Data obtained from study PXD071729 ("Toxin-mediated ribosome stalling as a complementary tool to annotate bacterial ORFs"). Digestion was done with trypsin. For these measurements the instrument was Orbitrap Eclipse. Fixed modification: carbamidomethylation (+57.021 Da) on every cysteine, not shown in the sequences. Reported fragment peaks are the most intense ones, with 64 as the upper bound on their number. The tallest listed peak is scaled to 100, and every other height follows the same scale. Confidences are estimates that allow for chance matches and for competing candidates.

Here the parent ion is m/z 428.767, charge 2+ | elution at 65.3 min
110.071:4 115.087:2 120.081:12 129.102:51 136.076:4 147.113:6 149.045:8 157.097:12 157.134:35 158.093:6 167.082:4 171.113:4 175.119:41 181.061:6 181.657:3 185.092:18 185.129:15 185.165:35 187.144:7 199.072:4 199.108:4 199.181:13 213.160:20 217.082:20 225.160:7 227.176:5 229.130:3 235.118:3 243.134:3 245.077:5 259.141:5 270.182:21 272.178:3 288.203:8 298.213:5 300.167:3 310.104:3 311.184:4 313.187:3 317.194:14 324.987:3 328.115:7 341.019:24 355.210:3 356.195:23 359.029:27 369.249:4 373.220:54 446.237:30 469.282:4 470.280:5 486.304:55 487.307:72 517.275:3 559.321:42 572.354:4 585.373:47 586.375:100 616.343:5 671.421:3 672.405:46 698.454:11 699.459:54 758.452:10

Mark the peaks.
175.119: y1+, 317.194: y3+, 446.237: y4+, 559.321: y5+, 672.405: y6+, 185.129: b2+, 298.213: b3+, 158.093: y1-NH3+, 229.130: y2-NH3+, 300.167: y3-NH3+, 157.134: a2+

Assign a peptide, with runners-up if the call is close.
1. ALLLEAAR - secure, 99%
Probably mixed in: GVIVIPTR [z=2] - 157.097: b2+, 270.182: b3+, 369.249: b4+, 373.220: y3+, 486.304: y4+, 585.373: y5+, 698.454: y6+